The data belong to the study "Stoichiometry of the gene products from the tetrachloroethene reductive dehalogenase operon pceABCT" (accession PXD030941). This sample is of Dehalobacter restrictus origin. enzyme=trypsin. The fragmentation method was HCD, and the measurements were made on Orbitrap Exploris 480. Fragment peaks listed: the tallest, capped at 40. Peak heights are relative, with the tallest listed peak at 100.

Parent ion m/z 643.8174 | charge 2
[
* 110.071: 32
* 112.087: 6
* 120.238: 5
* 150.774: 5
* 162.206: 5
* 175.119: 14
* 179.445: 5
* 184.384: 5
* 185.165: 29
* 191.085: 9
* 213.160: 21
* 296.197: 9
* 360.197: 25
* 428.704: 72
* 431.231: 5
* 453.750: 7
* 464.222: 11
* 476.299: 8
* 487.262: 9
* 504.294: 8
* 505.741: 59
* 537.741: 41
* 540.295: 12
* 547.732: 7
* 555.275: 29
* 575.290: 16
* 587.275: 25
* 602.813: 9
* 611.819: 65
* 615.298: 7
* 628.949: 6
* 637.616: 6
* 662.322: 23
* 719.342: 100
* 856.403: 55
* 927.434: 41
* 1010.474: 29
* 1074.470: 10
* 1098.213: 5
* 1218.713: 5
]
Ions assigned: 175.119 [y(1) +R], 575.290 [y(6)], 662.322 [y(7) +S], 719.342 [y(8) +G], 856.403 [y(9) +H], 428.704 [y(9)(2+)], 927.434 [y(10) +A], 464.222 [y(10)(2+)], 1074.470 [y(11) +M[+15.9949]], 537.741 [y(11)(2+)], 587.275 [y(12)(2+) +V], 213.160 [b(2) +IV], 360.197 [b(3) +M[+15.9949]], 431.231 [b(4) +A], 1010.474 [y(11)-CH4SO], 505.741 [y(11)-CH4SO(2+)], 555.275 [y(12)-CH4SO(2+)], 296.197 [b(3)-CH4SO], 504.294 [b(5)-CH4SO], 185.165 [a(2)], 611.819 [parent-CH4SO(2+)], 110.071 [imm H], 112.087 [imm R-NH3]
Leading candidate: IVM[+15.9949]AHGSGGNATR
Confidence: 0.99
Also possible: -
Formula: C51H87N19O18S; Precursor mass error: +0.4 ppm; Protein: Hydrogenase expression/formation protein HypE (hypE, A0A857DH70); Stretches of unproven order: G8-T12